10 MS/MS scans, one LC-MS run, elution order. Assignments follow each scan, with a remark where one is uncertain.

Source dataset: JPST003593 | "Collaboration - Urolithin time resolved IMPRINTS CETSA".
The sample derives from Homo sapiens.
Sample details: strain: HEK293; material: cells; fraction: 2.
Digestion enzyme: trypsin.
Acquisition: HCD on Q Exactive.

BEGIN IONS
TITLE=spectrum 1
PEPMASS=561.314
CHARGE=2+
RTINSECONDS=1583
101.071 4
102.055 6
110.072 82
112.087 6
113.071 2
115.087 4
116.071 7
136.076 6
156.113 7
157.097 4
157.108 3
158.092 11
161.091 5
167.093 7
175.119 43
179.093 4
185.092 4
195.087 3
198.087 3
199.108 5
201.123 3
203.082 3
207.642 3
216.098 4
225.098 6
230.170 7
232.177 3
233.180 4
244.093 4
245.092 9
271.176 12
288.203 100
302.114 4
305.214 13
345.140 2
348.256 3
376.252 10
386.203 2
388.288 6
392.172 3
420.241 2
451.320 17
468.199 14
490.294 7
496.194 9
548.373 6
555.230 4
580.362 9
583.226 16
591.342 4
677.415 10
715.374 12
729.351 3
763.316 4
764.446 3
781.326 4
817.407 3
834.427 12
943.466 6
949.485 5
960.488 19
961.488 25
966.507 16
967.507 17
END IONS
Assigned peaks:
| m/z | ion |
|---|---|
| 101.071 | immonium Q |
| 112.087 | immonium R-NH3 |
| 157.108 | y1-H2O |
| 158.092 | y1-NH3 |
| 175.119 | y1 |
| 271.176 | y2-NH3 |
| 288.203 | y2 |
| 305.214 | tag ion |
| 345.140 | TQD internal |
| 348.256 | a1 |
| 376.252 | b1 |
| 386.203 | y3-NH3 |
| 490.294 | b2 |
| 591.342 | b3 |
| 729.351 | y6-NH3 |
| 817.407 | b5-NH3 |
| 834.427 | b5 |
Possible peptides:
- (tmtpro)-ANTQDLR	secure, 98%
Backbone bonds with an ion: 5 of 6
Protein match: Rho-associated protein kinase 1 (ROCK1, Q13464)

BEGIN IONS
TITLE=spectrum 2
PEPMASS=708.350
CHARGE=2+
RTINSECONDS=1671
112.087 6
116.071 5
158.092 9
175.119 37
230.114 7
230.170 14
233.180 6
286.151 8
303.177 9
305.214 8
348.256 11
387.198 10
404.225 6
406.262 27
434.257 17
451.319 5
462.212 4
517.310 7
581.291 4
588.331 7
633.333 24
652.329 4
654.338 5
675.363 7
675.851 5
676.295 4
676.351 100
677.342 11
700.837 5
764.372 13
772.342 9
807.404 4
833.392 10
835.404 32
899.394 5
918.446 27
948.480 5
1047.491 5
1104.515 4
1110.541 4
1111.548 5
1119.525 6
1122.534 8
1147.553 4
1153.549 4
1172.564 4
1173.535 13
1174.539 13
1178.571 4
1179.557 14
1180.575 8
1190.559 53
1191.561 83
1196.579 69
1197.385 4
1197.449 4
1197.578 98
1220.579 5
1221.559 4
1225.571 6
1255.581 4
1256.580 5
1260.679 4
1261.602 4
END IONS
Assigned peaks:
| m/z | ion |
|---|---|
| 112.087 | immonium R-NH3 |
| 158.092 | y1-NH3 |
| 175.119 | y1 |
| 286.151 | y2-NH3 |
| 303.177 | y2 |
| 305.214 | tag ion |
| 387.198 | y3-NH3 |
| 404.225 | y3 |
| 406.262 | a1 |
| 434.257 | b1 |
| 517.310 | y4 |
| 581.291 | b2 |
| 588.331 | b3-CH4SO |
| 652.329 | b3 |
| 675.363 | b4-CH4SO |
| 676.351 | p-CH4SO(2+) |
| 677.342 | y5 |
| 764.372 | y6 |
| 835.404 | y7 |
| 899.394 | b5 |
| 918.446 | y8-CH4SO |
| 948.480 | b6-CH4SO |
Possible peptides:
- (tmtpro)-EM(ox)ASC(cam)ITQR	secure, 99%
Backbone bonds with an ion: 8 of 8
Protein match: Pre-rRNA-processing protein TSR2 homolog (TSR2, Q969E8)

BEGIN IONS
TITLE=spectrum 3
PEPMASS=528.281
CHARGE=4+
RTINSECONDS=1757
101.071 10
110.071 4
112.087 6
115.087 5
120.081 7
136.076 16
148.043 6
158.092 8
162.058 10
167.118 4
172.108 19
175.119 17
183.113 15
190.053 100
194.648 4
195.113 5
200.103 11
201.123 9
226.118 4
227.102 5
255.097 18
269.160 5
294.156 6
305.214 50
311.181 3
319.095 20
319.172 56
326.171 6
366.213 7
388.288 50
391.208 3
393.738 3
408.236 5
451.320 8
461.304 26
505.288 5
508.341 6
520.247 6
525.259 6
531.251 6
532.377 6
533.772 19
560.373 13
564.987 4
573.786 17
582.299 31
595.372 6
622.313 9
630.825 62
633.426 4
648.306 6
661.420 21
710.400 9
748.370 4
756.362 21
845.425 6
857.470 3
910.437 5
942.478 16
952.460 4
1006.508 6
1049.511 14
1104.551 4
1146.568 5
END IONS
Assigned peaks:
| m/z | ion |
|---|---|
| 101.071 | immonium Q |
| 112.087 | immonium R-NH3 |
| 158.092 | y1-NH3 |
| 162.058 | a1 |
| 167.118 | PP-CO internal |
| 175.119 | y1 |
| 190.053 | b1 |
| 195.113 | PP internal |
| 226.118 | PQ internal |
| 255.097 | b2-CH4SO |
| 305.214 | tag ion |
| 311.181 | PGR internal |
| 319.095 | b2 |
| 319.172 | y3 |
| 408.236 | PPGR internal |
| 505.288 | PPPGR internal |
| 525.259 | y10-NH3(2+) |
| 531.251 | y5 |
| 532.377 | VK(tmtpro) internal |
| 533.772 | y10(2+) |
| 564.987 | y13(3+) |
| 573.786 | y11-NH3(2+) |
| 582.299 | y11(2+) |
| 622.313 | y12-NH3(2+) |
| 630.825 | y12(2+) |
| 661.420 | EVK(tmtpro) internal |
| 756.362 | y7 |
| 952.460 | y9-NH3 |
| 1049.511 | y10-NH3 |
| 1146.568 | y11-NH3 |
Possible peptides:
- (ac)-M(ox)EVK(tmtpro)PPPGRPQPDSGR	secure, 99%
Backbone bonds with an ion: 10 of 15
Protein match: Heterogeneous nuclear ribonucleoprotein A3 (HNRNPA3, P51991)

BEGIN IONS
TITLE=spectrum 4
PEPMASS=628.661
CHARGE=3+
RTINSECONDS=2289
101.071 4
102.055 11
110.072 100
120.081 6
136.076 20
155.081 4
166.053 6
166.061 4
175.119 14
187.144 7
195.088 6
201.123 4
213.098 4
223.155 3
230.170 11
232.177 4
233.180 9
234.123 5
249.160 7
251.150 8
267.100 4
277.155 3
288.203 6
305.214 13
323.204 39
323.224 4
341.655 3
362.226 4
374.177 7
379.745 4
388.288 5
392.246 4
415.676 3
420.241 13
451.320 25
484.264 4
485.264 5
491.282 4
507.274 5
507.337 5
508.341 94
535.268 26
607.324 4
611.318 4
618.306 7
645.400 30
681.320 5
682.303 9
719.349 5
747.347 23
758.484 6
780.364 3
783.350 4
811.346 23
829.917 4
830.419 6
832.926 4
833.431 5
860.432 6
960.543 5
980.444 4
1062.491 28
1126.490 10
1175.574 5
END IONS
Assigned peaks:
| m/z | ion |
|---|---|
| 102.055 | immonium E |
| 110.072 | immonium H |
| 195.088 | HG internal |
| 201.123 | LS internal |
| 223.155 | LH-CO internal |
| 251.150 | LH internal |
| 305.214 | tag ion |
| 323.204 | y3(2+) |
| 379.745 | y4(2+) |
| 392.246 | a1 |
| 420.241 | b1 |
| 451.320 | y1 |
| 507.274 | a2 |
| 508.341 | y2 |
| 535.268 | b2 |
| 607.324 | p-CH4SO(3+) |
| 618.306 | b3-CH4SO |
| 645.400 | y3 |
| 682.303 | b3 |
| 747.347 | b4-CH4SO |
| 758.484 | y4 |
| 783.350 | a4 |
| 811.346 | b4 |
| 860.432 | b5-CH4SO |
| 960.543 | y6 |
| 1062.491 | b7-CH4SO |
| 1126.490 | b7 |
| 1175.574 | b8-CH4SO |
Possible peptides:
- (tmtpro)-DDM(ox)ELSDLHGK(tmtpro)	secure, 99%
Backbone bonds with an ion: 9 of 10
Protein match: Pyruvate dehydrogenase phosphatase regulatory subunit, mitochondrial (PDPR, Q8NCN5)

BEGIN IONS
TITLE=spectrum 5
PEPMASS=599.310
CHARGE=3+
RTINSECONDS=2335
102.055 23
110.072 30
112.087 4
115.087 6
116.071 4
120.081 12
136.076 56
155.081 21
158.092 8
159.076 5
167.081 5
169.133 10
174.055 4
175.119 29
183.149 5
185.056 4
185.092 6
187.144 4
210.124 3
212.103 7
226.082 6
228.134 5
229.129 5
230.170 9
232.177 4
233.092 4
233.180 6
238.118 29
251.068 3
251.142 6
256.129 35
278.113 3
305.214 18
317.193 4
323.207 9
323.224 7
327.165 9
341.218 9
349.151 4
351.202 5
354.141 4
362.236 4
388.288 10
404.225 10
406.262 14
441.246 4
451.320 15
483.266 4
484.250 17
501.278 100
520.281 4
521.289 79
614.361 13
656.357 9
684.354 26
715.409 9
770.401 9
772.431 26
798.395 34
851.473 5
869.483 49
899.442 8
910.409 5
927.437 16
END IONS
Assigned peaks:
| m/z | ion |
|---|---|
| 102.055 | immonium E |
| 112.087 | immonium R-NH3 |
| 136.076 | immonium Y |
| 155.081 | PG internal |
| 158.092 | y1-NH3 |
| 159.076 | GT internal |
| 167.081 | PS-H2O internal |
| 175.119 | y1 |
| 185.092 | PS internal |
| 229.129 | y2-NH3 |
| 238.118 | PGT-H2O internal |
| 251.142 | y5(2+) |
| 256.129 | PGT internal |
| 278.113 | YN internal |
| 305.214 | tag ion |
| 317.193 | y3 |
| 327.165 | PSAA internal |
| 404.225 | y4 |
| 406.262 | b1 |
| 483.266 | y5-H2O |
| 484.250 | y5-NH3 |
| 501.278 | y5 |
| 521.289 | b2 |
| 614.361 | y6 |
| 656.357 | a3 |
| 684.354 | b3 |
| 715.409 | y7 |
| 770.401 | a4 |
| 772.431 | y8 |
| 798.395 | b4 |
| 851.473 | y9-H2O |
| 869.483 | y9 |
| 899.442 | a5 |
| 910.409 | b5-NH3 |
| 927.437 | b5 |
Possible peptides:
- (tmtpro)-TDYNEPGTIPSAAR	secure, 99%
Backbone bonds with an ion: 12 of 13
Protein match: Msx2-interacting protein (SPEN, Q96T58)

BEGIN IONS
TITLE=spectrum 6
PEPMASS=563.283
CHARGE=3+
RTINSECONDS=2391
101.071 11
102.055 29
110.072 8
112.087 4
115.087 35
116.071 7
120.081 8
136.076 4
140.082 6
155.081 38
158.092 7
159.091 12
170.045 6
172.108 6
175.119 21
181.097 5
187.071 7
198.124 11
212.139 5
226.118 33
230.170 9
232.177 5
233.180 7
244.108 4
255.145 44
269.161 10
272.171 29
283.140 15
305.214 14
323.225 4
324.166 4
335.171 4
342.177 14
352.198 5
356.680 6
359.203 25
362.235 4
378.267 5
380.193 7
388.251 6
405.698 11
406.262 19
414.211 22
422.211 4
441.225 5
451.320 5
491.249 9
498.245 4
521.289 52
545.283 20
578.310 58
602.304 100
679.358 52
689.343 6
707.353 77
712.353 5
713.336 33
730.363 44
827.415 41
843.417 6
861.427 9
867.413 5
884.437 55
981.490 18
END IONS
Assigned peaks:
| m/z | ion |
|---|---|
| 101.071 | immonium Q |
| 102.055 | immonium E |
| 112.087 | immonium R-NH3 |
| 155.081 | PG internal |
| 158.092 | y1-NH3 |
| 159.091 | immonium W |
| 175.119 | y1 |
| 187.071 | GE internal |
| 198.124 | PQ-CO internal |
| 226.118 | PQ internal |
| 244.108 | GW internal |
| 255.145 | y2-NH3 |
| 272.171 | y2 |
| 283.140 | GPQ internal |
| 305.214 | tag ion |
| 342.177 | y3-NH3 |
| 356.680 | y6-H2O(2+) |
| 359.203 | y3 |
| 378.267 | a1 |
| 380.193 | PGPQ internal |
| 405.698 | y7-NH3(2+) |
| 406.262 | b1 |
| 414.211 | y7(2+) |
| 491.249 | y9(2+) |
| 521.289 | b2 |
| 545.283 | y4 |
| 578.310 | b3 |
| 602.304 | y5 |
| 679.358 | a4 |
| 689.343 | b4-H2O |
| 707.353 | b4 |
| 712.353 | y6-H2O |
| 713.336 | y6-NH3 |
| 730.363 | y6 |
| 827.415 | y7 |
| 843.417 | b6-H2O |
| 861.427 | b6 |
| 867.413 | y8-NH3 |
| 884.437 | y8 |
| 981.490 | y9 |
Possible peptides:
- (tmtpro)-TDGEPGPQGWSPR	secure, 99%
Backbone bonds with an ion: 12 of 12
Protein match: dCTP pyrophosphatase 1 (DCTPP1, Q9H773)

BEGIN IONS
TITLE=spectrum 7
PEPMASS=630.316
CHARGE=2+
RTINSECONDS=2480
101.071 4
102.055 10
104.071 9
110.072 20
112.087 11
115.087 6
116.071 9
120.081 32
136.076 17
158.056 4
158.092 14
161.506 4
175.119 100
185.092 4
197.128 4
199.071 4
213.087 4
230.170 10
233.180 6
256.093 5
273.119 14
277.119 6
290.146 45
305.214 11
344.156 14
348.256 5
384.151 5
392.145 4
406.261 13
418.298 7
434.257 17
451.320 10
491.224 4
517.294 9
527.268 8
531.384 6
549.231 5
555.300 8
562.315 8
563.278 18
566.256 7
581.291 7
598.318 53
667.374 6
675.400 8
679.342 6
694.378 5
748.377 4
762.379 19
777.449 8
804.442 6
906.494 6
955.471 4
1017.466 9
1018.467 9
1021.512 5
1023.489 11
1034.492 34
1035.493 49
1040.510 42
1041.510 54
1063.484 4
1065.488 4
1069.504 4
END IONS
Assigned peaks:
| m/z | ion |
|---|---|
| 102.055 | immonium E |
| 112.087 | immonium R-NH3 |
| 120.081 | immonium F |
| 158.092 | y1-NH3 |
| 175.119 | y1 |
| 273.119 | y2-NH3 |
| 290.146 | y2 |
| 305.214 | tag ion |
| 392.145 | FED internal |
| 406.261 | a1 |
| 434.257 | b1 |
| 517.294 | b2-CH4SO |
| 549.231 | y4-NH3 |
| 563.278 | b2-H2O |
| 566.256 | y4 |
| 581.291 | b2 |
| 598.318 | p-CH4SO(2+) |
| 679.342 | y5 |
| 694.378 | b3 |
| 762.379 | y6-CH4SO |
| 777.449 | b4-CH4SO |
| 906.494 | b5-CH4SO |
| 1021.512 | b6-CH4SO |
Possible peptides:
- (tmtpro)-EM(ox)LFEDR	secure, 98%
Backbone bonds with an ion: 5 of 6
Protein match: Lysine-specific demethylase RSBN1L (RSBN1L, Q6PCB5)

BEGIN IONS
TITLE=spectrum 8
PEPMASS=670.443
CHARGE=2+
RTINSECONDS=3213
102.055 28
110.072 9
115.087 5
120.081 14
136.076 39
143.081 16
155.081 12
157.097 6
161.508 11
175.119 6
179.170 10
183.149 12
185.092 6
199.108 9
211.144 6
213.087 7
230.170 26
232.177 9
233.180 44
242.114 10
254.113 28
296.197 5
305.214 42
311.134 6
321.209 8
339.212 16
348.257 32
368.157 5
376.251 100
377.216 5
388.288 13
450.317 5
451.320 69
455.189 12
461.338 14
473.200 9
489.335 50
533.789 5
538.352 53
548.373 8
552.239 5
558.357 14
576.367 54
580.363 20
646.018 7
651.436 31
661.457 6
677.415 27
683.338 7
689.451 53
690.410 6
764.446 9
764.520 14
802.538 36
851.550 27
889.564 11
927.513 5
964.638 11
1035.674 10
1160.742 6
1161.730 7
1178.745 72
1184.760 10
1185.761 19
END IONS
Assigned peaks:
| m/z | ion |
|---|---|
| 305.214 | tag ion |
| 348.257 | a1 |
| 376.251 | b1 |
| 451.320 | y1 |
| 461.338 | a2 |
| 489.335 | b2 |
| 538.352 | y2 |
| 548.373 | a3 |
| 558.357 | b3-H2O |
| 576.367 | b3 |
| 651.436 | y3 |
| 661.457 | a4 |
| 689.451 | b4 |
| 764.520 | y4 |
| 802.538 | b5 |
| 851.550 | y5 |
| 889.564 | b6 |
| 964.638 | y6 |
Possible peptides:
- (tmtpro)-AISLLSK(tmtpro)	outside chance, 30%
- (tmtpro)-ALSLISK(tmtpro)	outside chance, 30%
- (tmtpro)-ALSLLSK(tmtpro)	outside chance, 30%
These differ only by I and L, which have the same mass.

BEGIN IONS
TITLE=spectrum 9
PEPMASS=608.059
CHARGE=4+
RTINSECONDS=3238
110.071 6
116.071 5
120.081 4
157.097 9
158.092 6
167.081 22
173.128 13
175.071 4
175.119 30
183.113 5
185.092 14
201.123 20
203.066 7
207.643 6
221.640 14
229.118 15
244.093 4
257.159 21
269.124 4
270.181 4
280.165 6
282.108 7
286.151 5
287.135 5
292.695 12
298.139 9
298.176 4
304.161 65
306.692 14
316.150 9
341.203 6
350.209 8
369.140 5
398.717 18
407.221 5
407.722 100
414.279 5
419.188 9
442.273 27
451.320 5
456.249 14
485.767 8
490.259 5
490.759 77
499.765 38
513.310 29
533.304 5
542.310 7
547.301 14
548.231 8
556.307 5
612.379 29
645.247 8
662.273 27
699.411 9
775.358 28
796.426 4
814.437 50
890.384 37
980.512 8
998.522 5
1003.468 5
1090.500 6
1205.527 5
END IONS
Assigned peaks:
| m/z | ion |
|---|---|
| 110.071 | immonium H |
| 157.097 | PS-CO internal |
| 158.092 | y1-NH3 |
| 167.081 | PS-H2O internal |
| 173.128 | SI-CO internal |
| 175.071 | SD-CO internal |
| 175.119 | y1 |
| 183.113 | SI-H2O internal |
| 185.092 | PS internal |
| 201.123 | SI internal |
| 203.066 | SD internal |
| 221.640 | b1(2+) |
| 229.118 | LD internal |
| 244.093 | NE internal |
| 257.159 | b2(2+) |
| 280.165 | PSI-H2O internal |
| 286.151 | y2-H2O |
| 287.135 | y2-NH3 |
| 298.139 | LDS-H2O internal |
| 298.176 | PSI internal |
| 304.161 | y2 |
| 306.692 | b3(2+) |
| 316.150 | LDS internal |
| 341.203 | b4-H2O(2+) |
| 350.209 | b4(2+) |
| 398.717 | b5-H2O(2+) |
| 407.722 | b5(2+) |
| 414.279 | a1 |
| 419.188 | y3 |
| 442.273 | b1 |
| 456.249 | b6(2+) |
| 490.759 | b7-H2O(2+) |
| 499.765 | b7(2+) |
| 513.310 | b2 |
| 547.301 | b8-H2O(2+) |
| 548.231 | y4 |
| 556.307 | b8(2+) |
| 612.379 | b3 |
| 645.247 | y5-NH3 |
| 662.273 | y5 |
| 699.411 | b4 |
| 775.358 | y6 |
| 796.426 | b5-H2O |
| 814.437 | b5 |
| 890.384 | y7 |
| 980.512 | b7-H2O |
| 998.522 | b7 |
| 1003.468 | y8 |
| 1090.500 | y9 |
| 1205.527 | y10 |
Possible peptides:
- (tmtpro)-HAVSDPSILDSLDLNEDER	secure, 99%
Backbone bonds with an ion: 18 of 18
Protein match: Eukaryotic translation initiation factor 2 subunit 1 (EIF2S1, P05198)

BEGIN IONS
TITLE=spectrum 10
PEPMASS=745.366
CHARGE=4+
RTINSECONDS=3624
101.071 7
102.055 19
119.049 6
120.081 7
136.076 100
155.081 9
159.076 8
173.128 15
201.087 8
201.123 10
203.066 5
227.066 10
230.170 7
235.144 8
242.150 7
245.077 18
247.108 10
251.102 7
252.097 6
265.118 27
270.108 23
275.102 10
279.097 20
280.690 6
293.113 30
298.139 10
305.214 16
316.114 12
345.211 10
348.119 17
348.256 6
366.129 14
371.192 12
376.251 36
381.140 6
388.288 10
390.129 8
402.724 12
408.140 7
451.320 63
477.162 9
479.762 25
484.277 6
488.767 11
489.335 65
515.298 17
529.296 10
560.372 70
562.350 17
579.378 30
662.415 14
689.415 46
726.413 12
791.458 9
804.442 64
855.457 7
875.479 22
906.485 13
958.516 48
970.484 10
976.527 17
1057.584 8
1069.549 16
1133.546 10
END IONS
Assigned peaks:
| m/z | ion |
|---|---|
| 101.071 | immonium Q |
| 102.055 | immonium E |
| 136.076 | immonium Y |
| 173.128 | TV-CO internal |
| 201.087 | AE internal |
| 201.123 | TV internal |
| 203.066 | DS internal |
| 227.066 | ED-H2O internal |
| 245.077 | ED internal |
| 251.102 | YD-CO internal |
| 265.118 | YE-CO internal |
| 275.102 | YE-H2O internal |
| 279.097 | YD internal |
| 293.113 | YE internal |
| 305.214 | tag ion |
| 316.114 | AED internal |
| 348.119 | YDS-H2O internal |
| 348.256 | a1 |
| 366.129 | YDS internal |
| 376.251 | b1 |
| 390.129 | EYD-H2O internal |
| 408.140 | EYD internal |
| 451.320 | y1 |
| 489.335 | b2 |
| 560.372 | b3 |
| 562.350 | y2-NH3 |
| 579.378 | y2 |
| 662.415 | y3-CH4SO |
| 689.415 | b4 |
| 726.413 | y3 |
| 791.458 | y4-CH4SO |
| 804.442 | b5 |
| 855.457 | y4 |
| 875.479 | b6 |
| 906.485 | y5-CH4SO |
| 958.516 | b7-H2O |
| 970.484 | y5 |
| 976.527 | b7 |
| 1057.584 | b8-H2O |
| 1069.549 | y6-CH4SO |
| 1133.546 | y6 |
Possible peptides:
- (tmtpro)-ALAEDATVYEYDSIYDEM(ox)QK(tmtpro)	secure, 99%
Backbone bonds with an ion: 13 of 19
Protein match: Nuclear speckle splicing regulatory protein 1 (NSRP1, Q9H0G5)